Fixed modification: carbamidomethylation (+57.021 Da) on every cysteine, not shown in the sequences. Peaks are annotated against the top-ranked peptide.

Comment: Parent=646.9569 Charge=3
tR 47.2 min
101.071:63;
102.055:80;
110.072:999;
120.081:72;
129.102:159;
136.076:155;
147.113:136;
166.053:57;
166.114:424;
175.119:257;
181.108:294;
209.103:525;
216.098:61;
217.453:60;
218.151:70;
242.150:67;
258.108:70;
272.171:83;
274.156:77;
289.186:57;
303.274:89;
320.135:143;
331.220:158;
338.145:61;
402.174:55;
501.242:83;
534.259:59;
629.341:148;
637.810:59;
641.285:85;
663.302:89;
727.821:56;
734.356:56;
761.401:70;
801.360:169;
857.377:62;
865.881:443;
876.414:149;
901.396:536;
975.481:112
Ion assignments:
* 101.071 = Imm-Q
* 102.055 = Imm-E
* 110.072 = Imm-H
* 120.081 = Imm-F
* 136.076 = Imm-Y
* 166.114 = y2++
* 175.119 = y1
* 181.108 = a2
* 209.103 = b2
* 216.098 = int(SQ)
* 258.108 = int(AAD)
* 320.135 = b3-H2O
* 331.220 = y2
* 338.145 = b3
* 641.285 = p-NH3+++
* 663.302 = y11++
* 727.821 = y12++
* 734.356 = y6-NH3
* 801.360 = y13++
* 865.881 = y14++
* 901.396 = y15++
Best candidate: HAEFESQCAQYAADRR - 0.90
Formula: C80H119N27O28S
Monoisotopic mass: 1937.8439 Da
Precursor mass error: +2.6 ppm
Share of listed intensity explained: 74%
Protein's organism: Homo sapiens
Observed mass: 1937.849 Da
Residues the ladder does not order: S6-D14

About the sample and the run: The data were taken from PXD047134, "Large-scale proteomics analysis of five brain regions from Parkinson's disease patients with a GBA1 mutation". The sample comes from Homo sapiens. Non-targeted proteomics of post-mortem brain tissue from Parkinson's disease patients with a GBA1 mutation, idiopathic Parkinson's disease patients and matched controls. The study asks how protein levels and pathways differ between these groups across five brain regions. Enzymatic digestion was performed using trypsin. Setup: Q Exactive HF, HCD.